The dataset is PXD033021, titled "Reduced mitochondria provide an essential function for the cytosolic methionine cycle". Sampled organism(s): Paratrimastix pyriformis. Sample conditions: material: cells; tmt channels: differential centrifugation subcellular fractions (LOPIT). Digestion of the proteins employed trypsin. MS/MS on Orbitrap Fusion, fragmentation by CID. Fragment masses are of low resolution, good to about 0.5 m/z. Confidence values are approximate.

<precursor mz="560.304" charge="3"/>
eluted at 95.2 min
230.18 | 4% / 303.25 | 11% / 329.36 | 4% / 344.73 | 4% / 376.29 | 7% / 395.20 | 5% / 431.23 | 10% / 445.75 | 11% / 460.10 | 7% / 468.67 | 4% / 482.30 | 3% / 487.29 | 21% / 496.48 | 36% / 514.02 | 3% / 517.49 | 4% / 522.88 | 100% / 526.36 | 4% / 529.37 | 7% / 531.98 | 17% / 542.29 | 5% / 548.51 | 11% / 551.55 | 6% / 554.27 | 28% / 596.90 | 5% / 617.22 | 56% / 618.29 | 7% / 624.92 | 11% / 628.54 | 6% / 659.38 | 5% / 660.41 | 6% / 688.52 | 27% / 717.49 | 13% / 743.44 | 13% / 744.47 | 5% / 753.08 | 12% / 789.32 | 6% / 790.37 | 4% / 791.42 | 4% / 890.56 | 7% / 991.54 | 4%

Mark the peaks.
431.23 = y4 | 617.22 = y6 +GE | 688.52 = y7 +A | 344.73 = y7++ | 789.32 = y8 +T | 395.20 = y8++ | 468.67 = y9++ +F | 526.36 = y10++ +D | 529.37 = b3 +(tmt)-TVV | 628.54 = b4 +V | 743.44 = b5 +D | 890.56 = b6 +F | 445.75 = b6++ | 991.54 = b7 +T | 496.48 = b7++ | 531.98 = b8++ +A | 624.92 = b10++ +GE | 717.49 = b12++ +QG | 753.08 = b13++ +A | 542.29 = y5-H2O | 487.29 = b7-H2O++ | 522.88 = b8-H2O++ | 303.25 = y3 or a1 | 554.27 = parent-H2O+++ | 618.29 = y6 M+1 | 744.47 = b5 M+1

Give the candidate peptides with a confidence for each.
(tmt)-TVVVDFTAGEQGAR (confidence 0.99)

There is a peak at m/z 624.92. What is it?
m/z 624.92 is identified as b10++, representing the first 10 residues (TVVVDFTAGE), charge 2+.

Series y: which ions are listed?
y4, y6, y7, y8, y9 and y10.

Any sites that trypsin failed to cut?
Count: 0.

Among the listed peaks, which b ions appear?
b3, b4, b5, b6, b7, b8, b10, b12 and b13.